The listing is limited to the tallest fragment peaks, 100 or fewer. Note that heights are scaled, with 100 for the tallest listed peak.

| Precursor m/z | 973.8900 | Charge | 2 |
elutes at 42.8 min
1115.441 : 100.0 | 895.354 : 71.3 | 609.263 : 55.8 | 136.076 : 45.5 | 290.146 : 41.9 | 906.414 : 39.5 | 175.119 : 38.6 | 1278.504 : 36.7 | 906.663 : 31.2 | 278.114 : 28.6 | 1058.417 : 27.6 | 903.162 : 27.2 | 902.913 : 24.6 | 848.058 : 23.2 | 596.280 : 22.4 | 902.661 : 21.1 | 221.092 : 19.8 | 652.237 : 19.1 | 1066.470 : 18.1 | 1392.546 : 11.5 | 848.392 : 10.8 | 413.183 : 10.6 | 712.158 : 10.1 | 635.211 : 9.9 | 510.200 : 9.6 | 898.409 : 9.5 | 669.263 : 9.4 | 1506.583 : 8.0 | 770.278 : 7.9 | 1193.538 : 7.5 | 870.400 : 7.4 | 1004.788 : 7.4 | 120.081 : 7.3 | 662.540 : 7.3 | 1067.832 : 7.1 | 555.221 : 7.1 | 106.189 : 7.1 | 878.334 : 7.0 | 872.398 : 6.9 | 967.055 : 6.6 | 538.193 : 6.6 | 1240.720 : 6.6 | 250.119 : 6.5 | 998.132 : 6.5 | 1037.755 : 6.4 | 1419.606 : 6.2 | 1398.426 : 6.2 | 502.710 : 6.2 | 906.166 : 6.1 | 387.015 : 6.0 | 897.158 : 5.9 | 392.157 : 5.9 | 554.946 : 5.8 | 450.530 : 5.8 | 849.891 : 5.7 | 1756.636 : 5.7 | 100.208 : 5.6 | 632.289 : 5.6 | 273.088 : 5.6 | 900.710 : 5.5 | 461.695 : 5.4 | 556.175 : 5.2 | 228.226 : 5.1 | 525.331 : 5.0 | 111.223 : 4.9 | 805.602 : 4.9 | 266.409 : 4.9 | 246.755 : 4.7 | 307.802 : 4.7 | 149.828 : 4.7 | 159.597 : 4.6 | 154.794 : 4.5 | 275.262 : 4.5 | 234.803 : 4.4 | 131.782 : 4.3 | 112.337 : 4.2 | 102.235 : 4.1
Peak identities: [(120.081, "immonium F"), (136.076, "immonium Y"), (175.119, "y1"), (221.092, "b2"), (250.119, "a3"), (278.114, "b3"), (290.146, "y2"), (392.157, "internal YNN"), (538.193, "b5-NH3"), (555.221, "b5"), (609.263, "y5"), (652.237, "b6-NH3"), (669.263, "b6"), (878.334, "y8-NH3"), (895.354, "y8"), (1058.417, "y9"), (1115.441, "y10"), (1278.504, "y11"), (1392.546, "y12"), (1506.583, "y13")]
Hits: {"YGGYNNYGYGNDGFDDR": "almost certain"}
Modified residues: none | Elemental formula: C85H107N23O31 | Theoretical neutral mass: 1945.7503 Da | Precursor mass error: +7.8 ppm | Source protein: Heterogeneous nuclear ribonucleoprotein H3 (HNRNPH3, P31942) | Position in protein: 153-169 | Taxon: Homo sapiens | Stretches of unproven order: Y1-G2, G10-D12, G13-D15

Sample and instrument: The analysed material came from Homo sapiens. Acquired with HCD fragmentation.